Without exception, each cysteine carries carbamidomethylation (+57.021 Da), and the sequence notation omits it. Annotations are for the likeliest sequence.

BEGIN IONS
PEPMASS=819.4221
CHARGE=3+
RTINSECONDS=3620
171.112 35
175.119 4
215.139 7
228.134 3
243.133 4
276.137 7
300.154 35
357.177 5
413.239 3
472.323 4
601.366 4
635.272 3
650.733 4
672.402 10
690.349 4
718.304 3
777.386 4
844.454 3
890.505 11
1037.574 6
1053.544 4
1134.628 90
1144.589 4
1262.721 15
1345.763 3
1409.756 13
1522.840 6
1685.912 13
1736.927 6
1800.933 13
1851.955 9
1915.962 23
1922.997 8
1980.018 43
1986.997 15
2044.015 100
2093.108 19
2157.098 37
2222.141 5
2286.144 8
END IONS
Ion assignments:
y1+ 175.12
y4+ 472.32
y5+ 601.37
y6+ 672.40
y8+ 890.51
y9+ 1037.57
y10+ 1134.63
y11+ 1262.72
y12+ 1409.76
y13+ 1522.84
y14+ 1685.91
y15+ 1800.93
y16+ 1915.96
y17+ 1987.00
y18+ 2044.02
y19+ 2157.10
y20+ 2286.14
b2+ 171.11
b3+ 300.15
b4+ 413.24
y12-CH4SO+ 1345.76
y15-CH4SO+ 1736.93
y16-CH4SO+ 1851.96
y17-CH4SO+ 1923.00
y18-CH4SO+ 1980.02
y19-CH4SO+ 2093.11
y20-CH4SO+ 2222.14
int LE-CO 215.14
int LE 243.13
int M(ox)K 276.14
int LGAD 357.18
Proposed sequence: GLELGADDYLM(ox)KPFAFAELLAR
Assignment confidence: confident
Calculated mass: 2455.2457 Da; Cleavages seen: 17 of 21; Observed mass: 2455.244 Da; Stretches of unproven order: G1-L2, A15-F16, L19-A21

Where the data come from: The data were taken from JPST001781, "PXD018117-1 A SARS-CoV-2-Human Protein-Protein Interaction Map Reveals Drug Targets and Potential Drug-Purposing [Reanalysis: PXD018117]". Tagged SARS-CoV-2 proteins expressed in human cells, affinity purified with interacting host proteins, digested and analysed by LC-MS/MS on a Q Exactive Plus; results processed with MaxQuant. The proteins were cleaved with trypsin. Data were collected on Q Exactive Plus.